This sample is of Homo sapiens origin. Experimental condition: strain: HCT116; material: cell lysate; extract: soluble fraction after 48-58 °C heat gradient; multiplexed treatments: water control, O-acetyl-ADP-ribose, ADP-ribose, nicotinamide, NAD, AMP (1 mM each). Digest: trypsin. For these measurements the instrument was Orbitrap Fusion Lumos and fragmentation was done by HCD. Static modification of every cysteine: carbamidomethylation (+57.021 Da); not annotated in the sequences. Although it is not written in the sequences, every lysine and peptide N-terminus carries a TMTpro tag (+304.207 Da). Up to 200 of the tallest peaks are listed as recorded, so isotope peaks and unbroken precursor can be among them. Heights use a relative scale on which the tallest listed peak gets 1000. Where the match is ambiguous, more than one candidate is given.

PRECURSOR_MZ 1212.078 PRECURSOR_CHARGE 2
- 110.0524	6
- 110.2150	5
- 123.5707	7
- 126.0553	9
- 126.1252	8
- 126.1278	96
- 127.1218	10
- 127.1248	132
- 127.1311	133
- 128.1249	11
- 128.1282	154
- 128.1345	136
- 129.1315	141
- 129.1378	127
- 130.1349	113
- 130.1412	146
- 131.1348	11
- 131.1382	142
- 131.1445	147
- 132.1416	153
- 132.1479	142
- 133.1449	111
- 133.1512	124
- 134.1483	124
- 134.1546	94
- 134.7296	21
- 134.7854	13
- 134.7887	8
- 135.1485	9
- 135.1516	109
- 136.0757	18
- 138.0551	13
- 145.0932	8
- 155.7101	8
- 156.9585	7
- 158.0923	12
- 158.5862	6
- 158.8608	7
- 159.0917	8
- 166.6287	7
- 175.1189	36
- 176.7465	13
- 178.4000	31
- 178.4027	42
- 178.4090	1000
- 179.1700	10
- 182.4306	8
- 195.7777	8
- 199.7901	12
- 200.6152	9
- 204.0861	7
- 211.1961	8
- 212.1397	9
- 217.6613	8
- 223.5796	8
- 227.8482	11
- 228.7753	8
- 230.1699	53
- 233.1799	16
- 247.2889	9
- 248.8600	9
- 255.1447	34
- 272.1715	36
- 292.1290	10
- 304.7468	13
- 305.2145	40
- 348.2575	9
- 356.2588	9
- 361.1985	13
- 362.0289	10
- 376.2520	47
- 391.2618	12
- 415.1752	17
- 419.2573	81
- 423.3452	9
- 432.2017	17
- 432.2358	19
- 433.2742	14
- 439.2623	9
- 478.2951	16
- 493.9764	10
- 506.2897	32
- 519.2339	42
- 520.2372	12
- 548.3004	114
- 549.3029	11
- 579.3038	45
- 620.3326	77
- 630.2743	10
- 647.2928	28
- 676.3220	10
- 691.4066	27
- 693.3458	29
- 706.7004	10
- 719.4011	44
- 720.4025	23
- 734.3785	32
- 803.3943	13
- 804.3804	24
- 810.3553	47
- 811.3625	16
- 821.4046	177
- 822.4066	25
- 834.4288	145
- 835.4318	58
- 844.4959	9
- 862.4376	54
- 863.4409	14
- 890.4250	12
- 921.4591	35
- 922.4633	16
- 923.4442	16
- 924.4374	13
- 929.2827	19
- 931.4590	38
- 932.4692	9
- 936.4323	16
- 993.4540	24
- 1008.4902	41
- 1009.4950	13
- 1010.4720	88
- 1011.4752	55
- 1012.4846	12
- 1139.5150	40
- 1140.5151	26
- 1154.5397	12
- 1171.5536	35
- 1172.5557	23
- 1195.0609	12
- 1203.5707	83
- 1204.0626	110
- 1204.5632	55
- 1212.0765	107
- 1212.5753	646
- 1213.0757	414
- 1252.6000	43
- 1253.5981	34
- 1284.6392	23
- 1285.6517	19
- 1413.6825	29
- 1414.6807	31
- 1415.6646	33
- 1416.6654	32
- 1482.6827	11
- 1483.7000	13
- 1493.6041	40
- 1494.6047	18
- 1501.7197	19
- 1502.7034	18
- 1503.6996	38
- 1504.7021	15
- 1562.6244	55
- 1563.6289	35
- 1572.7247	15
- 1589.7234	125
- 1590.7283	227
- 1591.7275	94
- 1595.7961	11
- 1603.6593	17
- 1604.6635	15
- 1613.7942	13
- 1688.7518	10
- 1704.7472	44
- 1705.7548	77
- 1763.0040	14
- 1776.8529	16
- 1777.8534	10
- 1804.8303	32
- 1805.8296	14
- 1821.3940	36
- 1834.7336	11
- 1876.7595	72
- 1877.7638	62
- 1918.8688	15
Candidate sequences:
  NSNVDSSYLESLYQSCPR | 99%
Bond coverage: 17 of 17
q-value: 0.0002
Protein's organism: Homo sapiens
Observed mass: 2422.141 Da
Residues the ladder does not order: none
Annotated peaks: [(175.1189, "y1 +R"), (272.1715, "y2 +P"), (432.2017, "y3 +C"), (519.2339, "y4 +S"), (647.2928, "y5 +Q"), (810.3553, "y6 +Y"), (923.4442, "y7 +L"), (1010.4720, "y8 +S"), (1139.5150, "y9 +E"), (1252.6000, "y10 +L"), (1415.6646, "y11 +Y"), (1502.7034, "y12 +S"), (1589.7234, "y13 +S"), (1704.7472, "y14 +D"), (419.2573, "b1 +N"), (506.2897, "b2 +S"), (620.3326, "b3 +N"), (719.4011, "b4 +V"), (834.4288, "b5 +D"), (921.4591, "b6 +S"), (1008.4902, "b7 +S"), (1171.5536, "b8 +Y"), (1284.6392, "b9 +L"), (1413.6825, "b10 +E"), (1613.7942, "b12 +SL"), (1776.8529, "b13 +Y"), (158.0923, "y1-NH3"), (255.1447, "y2-NH3"), (415.1752, "y3-NH3"), (993.4540, "y8-NH3"), (1483.7000, "b11-NH3"), (1595.7961, "b12-H2O"), (391.2618, "a1"), (478.2951, "a2"), (691.4066, "a4"), (1203.5707, "p-NH3 2+"), (1212.0765, "p 2+"), (136.0757, "imm Y"), (305.2145, "cleaved tag"), (126.1252, "tag reporter"), (126.1278, "tag reporter"), (127.1218, "tag reporter"), (127.1248, "tag reporter"), (127.1311, "tag reporter"), (128.1249, "tag reporter"), (128.1282, "tag reporter"), (128.1345, "tag reporter"), (129.1315, "tag reporter"), (129.1378, "tag reporter"), (130.1349, "tag reporter"), (130.1412, "tag reporter"), (131.1348, "tag reporter"), (131.1382, "tag reporter"), (131.1445, "tag reporter"), (132.1416, "tag reporter"), (132.1479, "tag reporter"), (133.1449, "tag reporter"), (133.1512, "tag reporter"), (134.1483, "tag reporter"), (134.1546, "tag reporter"), (135.1485, "tag reporter"), (135.1516, "tag reporter"), (520.2372, "y4 isotope"), (720.4025, "b4 isotope"), (811.3625, "y6 isotope"), (835.4318, "b5 isotope"), (922.4633, "b6 isotope"), (1009.4950, "b7 isotope"), (1011.4752, "y8 isotope"), (1012.4846, "y8 2nd isotope"), (1140.5151, "y9 isotope"), (1172.5557, "b8 isotope"), (1204.0626, "p-NH3 2+ isotope"), (1204.5632, "p-NH3 2+ 2nd isotope"), (1253.5981, "y10 isotope"), (1285.6517, "b9 isotope"), (1414.6807, "b10 isotope"), (1416.6654, "y11 isotope"), (1590.7283, "y13 isotope"), (1591.7275, "y13 2nd isotope"), (1705.7548, "y14 isotope"), (1777.8534, "b13 isotope")]